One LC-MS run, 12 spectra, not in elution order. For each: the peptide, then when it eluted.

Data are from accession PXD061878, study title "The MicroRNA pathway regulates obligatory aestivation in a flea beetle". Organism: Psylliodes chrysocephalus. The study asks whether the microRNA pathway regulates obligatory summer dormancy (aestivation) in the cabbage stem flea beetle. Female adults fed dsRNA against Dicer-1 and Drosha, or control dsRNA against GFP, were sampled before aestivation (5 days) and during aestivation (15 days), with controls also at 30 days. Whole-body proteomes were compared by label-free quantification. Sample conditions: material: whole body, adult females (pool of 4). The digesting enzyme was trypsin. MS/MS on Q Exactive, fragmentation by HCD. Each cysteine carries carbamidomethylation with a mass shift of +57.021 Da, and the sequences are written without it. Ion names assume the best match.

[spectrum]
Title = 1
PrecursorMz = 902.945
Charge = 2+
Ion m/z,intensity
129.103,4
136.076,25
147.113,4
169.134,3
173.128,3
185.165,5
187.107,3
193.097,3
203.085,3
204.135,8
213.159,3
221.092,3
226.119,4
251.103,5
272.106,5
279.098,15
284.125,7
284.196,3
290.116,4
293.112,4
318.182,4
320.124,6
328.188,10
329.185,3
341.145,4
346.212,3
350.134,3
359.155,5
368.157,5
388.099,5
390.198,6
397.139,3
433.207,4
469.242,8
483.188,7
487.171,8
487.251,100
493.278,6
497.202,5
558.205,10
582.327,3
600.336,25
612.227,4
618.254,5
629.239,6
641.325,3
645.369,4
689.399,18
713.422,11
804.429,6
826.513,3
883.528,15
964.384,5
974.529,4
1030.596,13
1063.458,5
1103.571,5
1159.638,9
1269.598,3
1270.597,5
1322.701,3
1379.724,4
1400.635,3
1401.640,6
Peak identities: 147.113 -> y1 | 204.135 -> y2 | 390.198 -> y4 | 487.251 -> y5 | 600.336 -> y6 | 713.422 -> y7 | 826.513 -> y8 | 883.528 -> y9 | 1030.596 -> y10 | 1159.638 -> y11 | 1322.701 -> y12 | 1379.724 -> y13 | 279.098 -> b2 | 483.188 -> b4 | 129.103 -> y1-H2O | 187.107 -> y2-NH3 | 469.242 -> y5-H2O | 582.327 -> y6-H2O | 251.103 -> a2 | 193.097 -> internal-GY-CO | 221.092 -> internal-GY | 284.125 -> internal-PGE | 284.196 -> internal-GII | 293.112 -> internal-YE | 318.182 -> internal-FGI | 320.124 -> internal-DFG | 341.145 -> internal-PGEG | 350.134 -> internal-GYE | 497.202 -> internal-FGYE | 136.076 -> imm Y
Suggested sequence: YDFGYEFGIILPGEGK, high, 99%
RT (min): 79.3

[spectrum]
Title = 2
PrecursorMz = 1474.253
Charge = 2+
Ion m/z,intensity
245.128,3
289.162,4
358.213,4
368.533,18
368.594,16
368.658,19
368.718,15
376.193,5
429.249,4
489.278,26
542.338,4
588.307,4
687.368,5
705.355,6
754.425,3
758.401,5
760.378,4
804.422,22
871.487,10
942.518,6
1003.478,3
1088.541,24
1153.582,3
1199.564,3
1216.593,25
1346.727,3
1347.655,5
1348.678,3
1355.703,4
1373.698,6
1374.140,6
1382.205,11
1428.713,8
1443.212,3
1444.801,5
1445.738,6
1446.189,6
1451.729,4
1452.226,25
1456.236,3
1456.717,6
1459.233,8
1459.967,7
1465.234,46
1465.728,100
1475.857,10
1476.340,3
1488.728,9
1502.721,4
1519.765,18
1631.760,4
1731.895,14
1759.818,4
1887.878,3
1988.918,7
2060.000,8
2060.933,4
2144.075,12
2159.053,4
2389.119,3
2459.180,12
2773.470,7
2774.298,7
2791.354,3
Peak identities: 289.162 -> y2 | 376.193 -> y3 | 489.278 -> y4 | 705.355 -> y6 | 804.422 -> y7 | 1216.593 -> y10 | 1519.765 -> y12 | 760.378 -> y12^2 | 1003.478 -> y16^2 | 1088.541 -> y18^2 | 1382.205 -> y23^2 | 429.249 -> b4 | 542.338 -> b5 | 871.487 -> b8 | 942.518 -> b9 | 1428.713 -> b13 | 1731.895 -> b15 | 2144.075 -> b18 | 2459.180 -> b21 | 1199.564 -> y10-NH3 | 1502.721 -> y12-NH3 | 1631.760 -> y13-NH3 | 1759.818 -> y14-NH3 | 1887.878 -> y15-NH3 | 1988.918 -> y16-NH3 | 2060.000 -> y17-NH3 | 2159.053 -> y18-NH3 | 2389.119 -> y20-NH3 | 1373.698 -> y23-NH3^2 | 754.425 -> b7-H2O | 1465.234 -> p-H2O^2 | 1465.728 -> p-NH3^2 | 245.128 -> internal-PF | 358.213 -> internal-LPF | 687.368 -> internal-PFLTEV
Suggested sequence: ALPFLTEVATQQEFRPWEVSELSNR, high, 99%
RT (min): 76.4

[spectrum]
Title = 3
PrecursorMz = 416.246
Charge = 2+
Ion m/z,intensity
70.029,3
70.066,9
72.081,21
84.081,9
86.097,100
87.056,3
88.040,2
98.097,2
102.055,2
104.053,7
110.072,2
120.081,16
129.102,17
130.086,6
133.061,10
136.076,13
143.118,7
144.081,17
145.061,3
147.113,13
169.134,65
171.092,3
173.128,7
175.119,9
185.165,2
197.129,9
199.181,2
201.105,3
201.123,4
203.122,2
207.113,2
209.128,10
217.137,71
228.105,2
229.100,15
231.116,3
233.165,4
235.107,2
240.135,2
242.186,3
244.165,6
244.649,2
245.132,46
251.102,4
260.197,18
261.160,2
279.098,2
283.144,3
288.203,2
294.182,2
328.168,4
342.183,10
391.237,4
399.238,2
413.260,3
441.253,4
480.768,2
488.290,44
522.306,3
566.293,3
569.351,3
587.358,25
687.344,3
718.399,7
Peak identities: 147.113 -> y1 | 260.197 -> y2 | 391.237 -> y3 | 488.290 -> y4 | 244.649 -> y4^2 | 587.358 -> y5 | 294.182 -> y5^2 | 718.399 -> y6 | 245.132 -> b2 | 441.253 -> b4 | 129.102 -> y1-H2O | 130.086 -> y1-NH3 | 242.186 -> y2-H2O | 217.137 -> a2 | 413.260 -> a4 | 169.134 -> internal-VP-CO | 197.129 -> internal-VP | 201.105 -> internal-PM-CO | 203.122 -> internal-MV-CO | 229.100 -> internal-PM | 231.116 -> internal-MV | 328.168 -> internal-MVP | 342.183 -> internal-PML | 70.066 -> imm P | 72.081 -> imm V | 84.081 -> imm K-NH3 | 86.097 -> imm L/I | 104.053 -> imm M
Suggested sequence: LMVPMLK, high, 99%
RT (min): 43.5

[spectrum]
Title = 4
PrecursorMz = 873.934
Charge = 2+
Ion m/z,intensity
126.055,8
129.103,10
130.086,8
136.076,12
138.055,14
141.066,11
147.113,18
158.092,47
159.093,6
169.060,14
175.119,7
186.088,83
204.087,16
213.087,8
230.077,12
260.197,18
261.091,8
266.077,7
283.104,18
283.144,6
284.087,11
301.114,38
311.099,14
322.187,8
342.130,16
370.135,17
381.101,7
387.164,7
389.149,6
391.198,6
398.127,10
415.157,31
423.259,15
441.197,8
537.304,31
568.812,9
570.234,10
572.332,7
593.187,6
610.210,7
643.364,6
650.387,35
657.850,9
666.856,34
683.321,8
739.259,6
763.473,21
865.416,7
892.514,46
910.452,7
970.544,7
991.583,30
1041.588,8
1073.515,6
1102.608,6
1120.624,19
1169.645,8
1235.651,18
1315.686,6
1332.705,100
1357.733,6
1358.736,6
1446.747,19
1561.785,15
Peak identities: 147.113 -> y1 | 260.197 -> y2 | 423.259 -> y3 | 537.304 -> y4 | 650.387 -> y5 | 763.473 -> y6 | 892.514 -> y7 | 991.583 -> y8 | 1120.624 -> y9 | 1235.651 -> y10 | 1332.705 -> y11 | 666.856 -> y11^2 | 1446.747 -> y12 | 1561.785 -> y13 | 186.088 -> b2 | 301.114 -> b3 | 415.157 -> b4 | 129.103 -> y1-H2O | 130.086 -> y1-NH3 | 1102.608 -> y9-H2O | 1315.686 -> y11-NH3 | 657.850 -> y11-H2O^2 | 169.060 -> b2-NH3 | 283.104 -> b3-H2O | 284.087 -> b3-NH3 | 398.127 -> b4-NH3 | 610.210 -> b6-NH3 | 739.259 -> b7-NH3 | 158.092 -> a2 | 387.164 -> a4 | 865.416 -> p-NH3^2 | 213.087 -> internal-PD | 230.077 -> internal-DN | 342.130 -> internal-PDE | 391.198 -> internal-LNY | 441.197 -> internal-PDEV | 683.321 -> internal-PDEVEI | 136.076 -> imm Y
Suggested sequence: NADNPDEVEILNYLK, high, 99%
RT (min): 66.4

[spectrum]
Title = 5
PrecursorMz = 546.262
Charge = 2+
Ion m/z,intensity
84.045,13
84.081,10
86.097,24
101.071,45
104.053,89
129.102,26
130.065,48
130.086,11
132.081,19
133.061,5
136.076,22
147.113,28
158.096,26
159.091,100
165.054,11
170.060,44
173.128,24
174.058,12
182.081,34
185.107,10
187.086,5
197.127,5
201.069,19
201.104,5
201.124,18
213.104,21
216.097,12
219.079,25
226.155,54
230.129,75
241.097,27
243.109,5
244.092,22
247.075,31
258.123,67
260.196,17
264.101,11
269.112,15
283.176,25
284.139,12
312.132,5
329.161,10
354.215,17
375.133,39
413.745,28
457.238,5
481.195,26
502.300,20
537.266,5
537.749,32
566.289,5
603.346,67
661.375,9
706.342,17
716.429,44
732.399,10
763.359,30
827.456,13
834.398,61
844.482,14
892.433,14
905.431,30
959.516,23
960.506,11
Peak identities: 182.081 -> y1 | 269.112 -> y2 | 481.195 -> y4 | 706.342 -> y6 | 763.359 -> y7 | 834.398 -> y8 | 905.431 -> y9 | 258.123 -> b2 | 329.161 -> b3 | 892.433 -> b9-H2O | 230.129 -> a2 | 537.266 -> p-H2O^2 | 537.749 -> p-NH3^2 | 283.176 -> internal-GPK | 354.215 -> internal-AGPK | 84.081 -> imm K-NH3 | 136.076 -> imm Y | 159.091 -> imm W
Suggested sequence: WAAGPKPDSY, high, 99%
Likely co-fragmented peptide: MDQLTNQLK, charge 2, m/z 545.78; its peaks: 147.113 -> y1 | 247.075 -> b2 | 260.196 -> y2 | 375.133 -> b3 | 502.300 -> y4 | 603.346 -> y5 | 716.429 -> y6 | 959.516 -> y8
RT (min): 24.6

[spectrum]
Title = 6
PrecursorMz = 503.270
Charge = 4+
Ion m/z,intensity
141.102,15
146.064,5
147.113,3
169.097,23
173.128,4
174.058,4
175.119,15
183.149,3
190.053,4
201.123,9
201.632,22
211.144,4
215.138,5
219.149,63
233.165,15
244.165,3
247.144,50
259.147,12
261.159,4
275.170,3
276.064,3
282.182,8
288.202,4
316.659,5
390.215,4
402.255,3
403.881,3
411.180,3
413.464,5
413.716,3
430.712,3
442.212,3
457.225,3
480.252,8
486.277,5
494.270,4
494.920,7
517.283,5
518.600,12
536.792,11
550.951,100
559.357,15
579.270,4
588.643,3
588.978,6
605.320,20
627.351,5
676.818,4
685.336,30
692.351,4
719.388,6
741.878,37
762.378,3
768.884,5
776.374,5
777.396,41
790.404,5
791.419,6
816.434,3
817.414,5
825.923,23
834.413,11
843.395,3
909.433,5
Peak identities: 175.119 -> y1 | 402.255 -> y3 | 201.632 -> y3^2 | 517.283 -> y4 | 259.147 -> y4^2 | 316.659 -> y5^2 | 430.712 -> y7^2 | 480.252 -> y8^2 | 536.792 -> y9^2 | 605.320 -> y10^2 | 403.881 -> y10^3 | 685.336 -> y11^2 | 457.225 -> y11^3 | 741.878 -> y12^2 | 494.920 -> y12^3 | 777.396 -> y13^2 | 518.600 -> y13^3 | 825.923 -> y14^2 | 550.951 -> y14^3 | 413.464 -> y14^4 | 588.643 -> y15^3 | 247.144 -> b2 | 843.395 -> y7-NH3 | 676.818 -> y11-NH3^2 | 768.884 -> y13-NH3^2 | 817.414 -> y14-NH3^2 | 219.149 -> a2 | 141.102 -> internal-PA-CO | 169.097 -> internal-PA | 183.149 -> internal-LP-CO | 211.144 -> internal-LP | 233.165 -> internal-FL-CO | 261.159 -> internal-FL | 282.182 -> internal-LPA | 411.180 -> internal-LCH | 442.212 -> internal-PALC | 579.270 -> internal-PALCH | 692.351 -> internal-PALCHL | 413.716 -> y14^4 iso1 | 588.978 -> y15^3 iso1
Suggested sequence: VFLPALCHLVVEDDARR, high, 99%
RT (min): 50.3

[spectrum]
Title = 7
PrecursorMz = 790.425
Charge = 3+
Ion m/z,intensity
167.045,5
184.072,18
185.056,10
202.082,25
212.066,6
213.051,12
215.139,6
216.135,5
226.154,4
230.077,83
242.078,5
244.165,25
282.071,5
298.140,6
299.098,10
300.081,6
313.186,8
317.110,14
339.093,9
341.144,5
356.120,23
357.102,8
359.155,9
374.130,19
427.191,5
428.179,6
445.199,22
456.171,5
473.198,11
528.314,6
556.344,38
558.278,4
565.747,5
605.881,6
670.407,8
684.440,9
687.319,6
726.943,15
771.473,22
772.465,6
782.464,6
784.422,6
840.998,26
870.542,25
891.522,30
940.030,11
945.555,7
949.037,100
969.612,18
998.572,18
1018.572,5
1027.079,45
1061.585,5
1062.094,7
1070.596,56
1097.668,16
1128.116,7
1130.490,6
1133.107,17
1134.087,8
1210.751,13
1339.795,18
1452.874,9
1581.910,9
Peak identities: 244.165 -> y2 | 556.344 -> y5 | 684.440 -> y6 | 771.473 -> y7 | 870.542 -> y8 | 969.612 -> y9 | 1097.668 -> y10 | 1210.751 -> y11 | 605.881 -> y11^2 | 1339.795 -> y12 | 670.407 -> y12^2 | 1452.874 -> y13 | 726.943 -> y13^2 | 1581.910 -> y14 | 840.998 -> y15^2 | 891.522 -> y16^2 | 949.037 -> y17^2 | 998.572 -> y18^2 | 1027.079 -> y19^2 | 1070.596 -> y20^2 | 1128.116 -> y21^2 | 230.077 -> b2 | 317.110 -> b3 | 374.130 -> b4 | 473.198 -> b5 | 226.154 -> y2-H2O | 782.464 -> y14-H2O^2 | 940.030 -> y17-H2O^2 | 1018.572 -> y19-NH3^2 | 1061.585 -> y20-H2O^2 | 212.066 -> b2-H2O | 213.051 -> b2-NH3 | 299.098 -> b3-H2O | 300.081 -> b3-NH3 | 356.120 -> b4-H2O | 357.102 -> b4-NH3 | 456.171 -> b5-NH3 | 202.082 -> a2 | 784.422 -> p-H2O^3 | 216.135 -> internal-SK | 313.186 -> internal-SKP | 359.155 -> internal-DSGV | 1062.094 -> y20-H2O^2 iso1
Suggested sequence: NDSGVDTVEIELQVVSKPSKPK, high, 99%
RT (min): 41.0

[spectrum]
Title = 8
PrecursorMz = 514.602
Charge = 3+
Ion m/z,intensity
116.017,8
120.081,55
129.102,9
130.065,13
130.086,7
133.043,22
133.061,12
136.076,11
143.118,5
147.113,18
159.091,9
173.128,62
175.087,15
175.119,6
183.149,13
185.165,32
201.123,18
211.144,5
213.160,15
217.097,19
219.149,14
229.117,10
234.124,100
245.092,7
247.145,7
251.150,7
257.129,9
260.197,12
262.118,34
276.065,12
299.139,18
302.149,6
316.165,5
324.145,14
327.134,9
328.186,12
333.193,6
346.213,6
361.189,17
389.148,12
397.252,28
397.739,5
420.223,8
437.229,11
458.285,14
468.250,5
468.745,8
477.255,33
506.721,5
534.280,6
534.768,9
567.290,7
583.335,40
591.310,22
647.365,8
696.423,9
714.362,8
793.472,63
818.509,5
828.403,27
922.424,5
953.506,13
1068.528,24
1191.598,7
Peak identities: 147.113 -> y1 | 260.197 -> y2 | 397.252 -> y3 | 583.335 -> y4 | 696.423 -> y5 | 793.472 -> y6 | 953.506 -> y7 | 477.255 -> y7^2 | 1068.528 -> y8 | 534.768 -> y8^2 | 591.310 -> y9^2 | 262.118 -> b2 | 361.189 -> b3 | 129.102 -> y1-H2O | 130.086 -> y1-NH3 | 468.745 -> y7-NH3^2 | 245.092 -> b2-NH3 | 234.124 -> a2 | 333.193 -> a3 | 183.149 -> internal-PI-CO | 185.165 -> internal-VL-CO | 211.144 -> internal-PI | 213.160 -> internal-VL | 219.149 -> internal-FV-CO | 229.117 -> internal-LD | 247.145 -> internal-FV | 251.150 -> internal-HL | 276.065 -> internal-DC | 324.145 -> internal-WH | 328.186 -> internal-VLD | 389.148 -> internal-LDC | 437.229 -> internal-IWH | 534.280 -> internal-PIWH | 647.365 -> internal-PIWHL | 120.081 -> imm F | 133.043 -> imm C(cam) | 159.091 -> imm W
Suggested sequence: NFVLDCPIWHLK, high, 99%
Likely co-fragmented peptide: SINFFSWK, charge 2, m/z 514.76; its peaks: 201.123 -> b2 | 420.223 -> y3 | 567.290 -> y4 | 714.362 -> y5 | 828.403 -> y6
RT (min): 58.3

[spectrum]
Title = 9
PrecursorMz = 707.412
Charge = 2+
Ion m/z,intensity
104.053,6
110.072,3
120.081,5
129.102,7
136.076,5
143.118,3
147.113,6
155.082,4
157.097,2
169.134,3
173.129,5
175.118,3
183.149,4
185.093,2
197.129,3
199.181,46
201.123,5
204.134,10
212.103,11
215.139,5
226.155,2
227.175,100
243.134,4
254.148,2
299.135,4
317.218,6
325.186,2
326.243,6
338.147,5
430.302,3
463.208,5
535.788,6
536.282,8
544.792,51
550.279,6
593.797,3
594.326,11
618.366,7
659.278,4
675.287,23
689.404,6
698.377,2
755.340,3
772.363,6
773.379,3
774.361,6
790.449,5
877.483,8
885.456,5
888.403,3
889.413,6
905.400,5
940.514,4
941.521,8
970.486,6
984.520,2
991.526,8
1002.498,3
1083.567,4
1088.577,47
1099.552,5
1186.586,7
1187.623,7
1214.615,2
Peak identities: 147.113 -> y1 | 204.134 -> y2 | 317.218 -> y3 | 430.302 -> y4 | 618.366 -> y6 | 689.404 -> y7 | 790.449 -> y8 | 877.483 -> y9 | 991.526 -> y10 | 1088.577 -> y11 | 544.792 -> y11^2 | 594.326 -> y12^2 | 227.175 -> b2 | 326.243 -> b3 | 984.520 -> b10 | 129.102 -> y1-H2O | 535.788 -> y11-H2O^2 | 536.282 -> y11-NH3^2 | 199.181 -> a2 | 169.134 -> internal-VP-CO | 197.129 -> internal-VP | 212.103 -> internal-PN | 299.135 -> internal-PNS | 104.053 -> imm M
Suggested sequence: ILVPNSTAGMIIGK, high, 99%
RT (min): 51.6

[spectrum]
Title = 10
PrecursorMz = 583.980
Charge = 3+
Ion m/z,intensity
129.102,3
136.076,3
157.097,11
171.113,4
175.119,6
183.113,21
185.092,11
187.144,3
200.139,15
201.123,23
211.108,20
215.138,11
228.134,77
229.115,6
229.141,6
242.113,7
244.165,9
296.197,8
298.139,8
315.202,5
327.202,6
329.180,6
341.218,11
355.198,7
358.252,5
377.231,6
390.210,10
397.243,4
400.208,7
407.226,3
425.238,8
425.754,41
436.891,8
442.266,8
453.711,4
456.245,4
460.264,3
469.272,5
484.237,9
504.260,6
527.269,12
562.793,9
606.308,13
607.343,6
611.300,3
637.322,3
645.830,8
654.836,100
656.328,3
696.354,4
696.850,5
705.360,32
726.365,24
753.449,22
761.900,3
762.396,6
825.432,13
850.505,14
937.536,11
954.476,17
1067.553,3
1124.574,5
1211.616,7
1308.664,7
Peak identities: 175.119 -> y1 | 390.210 -> y3 | 527.269 -> y4 | 726.365 -> y6 | 825.432 -> y7 | 954.476 -> y8 | 1067.553 -> y9 | 1124.574 -> y10 | 562.793 -> y10^2 | 1211.616 -> y11 | 606.308 -> y11^2 | 1308.664 -> y12 | 654.836 -> y12^2 | 705.360 -> y13^2 | 761.900 -> y14^2 | 228.134 -> b2 | 341.218 -> b3 | 442.266 -> b4 | 637.322 -> y5-H2O | 645.830 -> y12-H2O^2 | 696.354 -> y13-H2O^2 | 696.850 -> y13-NH3^2 | 211.108 -> b2-NH3 | 425.238 -> b4-NH3 | 200.139 -> a2 | 157.097 -> internal-PS-CO | 171.113 -> internal-GL | 185.092 -> internal-PS | 187.144 -> internal-IT-CO | 215.138 -> internal-IT | 242.113 -> internal-PSG | 329.180 -> internal-NIT | 355.198 -> internal-PSGL | 484.237 -> internal-PSGLE
Suggested sequence: LNITPSGLEVAQHSQR, high, 99%
RT (min): 32.3

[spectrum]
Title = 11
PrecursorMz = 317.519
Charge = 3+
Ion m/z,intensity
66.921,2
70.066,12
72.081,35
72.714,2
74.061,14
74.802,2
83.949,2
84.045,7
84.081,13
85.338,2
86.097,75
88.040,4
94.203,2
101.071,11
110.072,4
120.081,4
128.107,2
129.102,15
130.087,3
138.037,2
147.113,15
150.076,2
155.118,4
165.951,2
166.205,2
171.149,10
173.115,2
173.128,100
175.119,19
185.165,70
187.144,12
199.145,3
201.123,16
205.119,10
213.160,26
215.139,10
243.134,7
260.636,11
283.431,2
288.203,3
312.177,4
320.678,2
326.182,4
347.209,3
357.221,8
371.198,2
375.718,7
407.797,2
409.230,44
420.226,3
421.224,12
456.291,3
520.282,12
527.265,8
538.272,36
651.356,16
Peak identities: 175.119 -> y1 | 312.177 -> y2 | 409.230 -> y3 | 205.119 -> y3^2 | 538.272 -> y4 | 651.356 -> y5 | 326.182 -> y5^2 | 375.718 -> y6^2 | 201.123 -> b2 | 260.636 -> y4-H2O^2 | 74.061 -> a1 | 173.128 -> a2 | 171.149 -> internal-VV-CO | 185.165 -> internal-VI-CO | 199.145 -> internal-VV | 213.160 -> internal-VI | 215.139 -> internal-IE-CO | 243.134 -> internal-IE | 70.066 -> imm P | 72.081 -> imm V | 84.045 -> imm E-H2O | 86.097 -> imm L/I | 110.072 -> imm H
Suggested sequence: TVVIEPHR, high, 99%
RT (min): 16.7

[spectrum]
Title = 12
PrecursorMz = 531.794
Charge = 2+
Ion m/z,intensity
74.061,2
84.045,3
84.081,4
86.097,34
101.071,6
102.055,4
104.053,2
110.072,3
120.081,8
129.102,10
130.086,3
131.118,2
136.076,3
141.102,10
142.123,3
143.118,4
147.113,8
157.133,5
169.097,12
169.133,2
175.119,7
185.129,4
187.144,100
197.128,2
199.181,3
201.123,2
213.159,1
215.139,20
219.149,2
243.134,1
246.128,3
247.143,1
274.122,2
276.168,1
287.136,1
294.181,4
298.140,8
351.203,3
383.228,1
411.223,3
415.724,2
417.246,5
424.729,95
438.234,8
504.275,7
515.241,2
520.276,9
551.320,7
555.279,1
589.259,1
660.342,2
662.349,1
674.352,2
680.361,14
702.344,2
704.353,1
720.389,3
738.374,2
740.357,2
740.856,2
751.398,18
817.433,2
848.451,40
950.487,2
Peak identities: 147.113 -> y1 | 294.181 -> y2 | 351.203 -> y3 | 438.234 -> y4 | 551.320 -> y5 | 680.361 -> y6 | 751.398 -> y7 | 848.451 -> y8 | 424.729 -> y8^2 | 215.139 -> b2 | 383.228 -> b4 | 129.102 -> y1-H2O | 130.086 -> y1-NH3 | 276.168 -> y2-H2O | 662.349 -> y6-H2O | 415.724 -> y8-H2O^2 | 197.128 -> b2-H2O | 74.061 -> a1 | 187.144 -> a2 | 141.102 -> internal-PA-CO | 169.097 -> internal-PA | 201.123 -> internal-IS | 243.134 -> internal-EI | 298.140 -> internal-PAE | 411.223 -> internal-IPAE | 555.279 -> internal-PAEISG | 84.045 -> imm E-H2O | 84.081 -> imm K-NH3 | 86.097 -> imm L/I | 102.055 -> imm E | 120.081 -> imm F
Suggested sequence: TIPAEISGFK, high, 99%
RT (min): 36.2